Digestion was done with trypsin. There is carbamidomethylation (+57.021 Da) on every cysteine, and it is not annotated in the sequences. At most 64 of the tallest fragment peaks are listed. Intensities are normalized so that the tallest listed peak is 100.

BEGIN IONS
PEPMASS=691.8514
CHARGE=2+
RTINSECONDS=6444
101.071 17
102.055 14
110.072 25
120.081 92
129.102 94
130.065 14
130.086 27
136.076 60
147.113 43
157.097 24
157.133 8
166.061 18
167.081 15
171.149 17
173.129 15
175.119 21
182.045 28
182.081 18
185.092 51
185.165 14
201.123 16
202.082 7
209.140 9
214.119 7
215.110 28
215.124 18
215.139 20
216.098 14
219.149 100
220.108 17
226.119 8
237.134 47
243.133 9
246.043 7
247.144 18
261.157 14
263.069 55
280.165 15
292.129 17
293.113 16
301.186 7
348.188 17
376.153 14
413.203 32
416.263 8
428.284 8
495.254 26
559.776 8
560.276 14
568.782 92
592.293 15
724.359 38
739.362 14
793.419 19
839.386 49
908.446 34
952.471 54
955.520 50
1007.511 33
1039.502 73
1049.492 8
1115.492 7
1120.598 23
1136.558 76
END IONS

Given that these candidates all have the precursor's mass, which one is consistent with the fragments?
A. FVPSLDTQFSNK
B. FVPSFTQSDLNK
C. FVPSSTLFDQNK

FVPSLDTQFSNK, listed as A.

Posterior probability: 0.99
Fragment assignments: 101.071 [immonium Q], 120.081 [immonium F], 129.102 [y1-H2O], 130.086 [y1-NH3], 147.113 [y1], 157.097 [internal PS-CO], 167.081 [internal PS-H2O], 173.129 [internal SL-CO], 185.092 [internal PS], 201.123 [internal SL], 202.082 [internal SN], 219.149 [a2], 247.144 [b2], 261.157 [y2], 348.188 [y3], 413.203 [internal PSLD], 495.254 [y4], 559.776 [y10-H2O^2], 560.276 [y10-NH3^2], 568.782 [y10^2], 724.359 [y6], 839.386 [y7], 952.471 [y8], 1039.502 [y9], 1136.558 [y10]